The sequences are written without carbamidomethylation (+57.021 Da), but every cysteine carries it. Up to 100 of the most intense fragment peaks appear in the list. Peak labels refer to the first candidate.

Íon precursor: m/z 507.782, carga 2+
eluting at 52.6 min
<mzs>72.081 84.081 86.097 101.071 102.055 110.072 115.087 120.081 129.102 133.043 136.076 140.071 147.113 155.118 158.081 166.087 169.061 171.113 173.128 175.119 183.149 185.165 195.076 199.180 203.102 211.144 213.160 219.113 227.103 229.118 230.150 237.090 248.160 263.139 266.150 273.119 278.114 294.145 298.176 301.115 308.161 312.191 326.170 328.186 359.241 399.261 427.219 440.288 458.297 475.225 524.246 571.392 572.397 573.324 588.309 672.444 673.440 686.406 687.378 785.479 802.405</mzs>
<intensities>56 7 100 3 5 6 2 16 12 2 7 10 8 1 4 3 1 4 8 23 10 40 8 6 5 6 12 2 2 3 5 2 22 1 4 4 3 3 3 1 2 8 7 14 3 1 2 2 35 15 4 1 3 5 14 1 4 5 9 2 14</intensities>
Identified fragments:
175.119  y1 +R
475.225  y4 +GQD
588.309  y5 +L
687.378  y6 +V
802.405  y7 +D
213.160  b2 +LV
328.186  b3 +D
273.119  y2-NH3
185.165  a2
171.113  LG internal
301.115  GQD internal
72.081  immonium V
86.097  immonium L/I
101.071  immonium Q
Proposed peptide: LVDVLGQDR
Probability: 0.99
PTMs: none; Formula: C43H75N13O15; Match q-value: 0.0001; From protein: eIF-2-alpha kinase activator GCN1 (GCN1, P33892); Taxon: Saccharomyces cerevisiae; Order not shown by the fragments: L1-V2, G6-D8

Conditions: Organism(s): Saccharomyces cerevisiae. Digest: trypsin. Analysis was carried out on Q Exactive HF.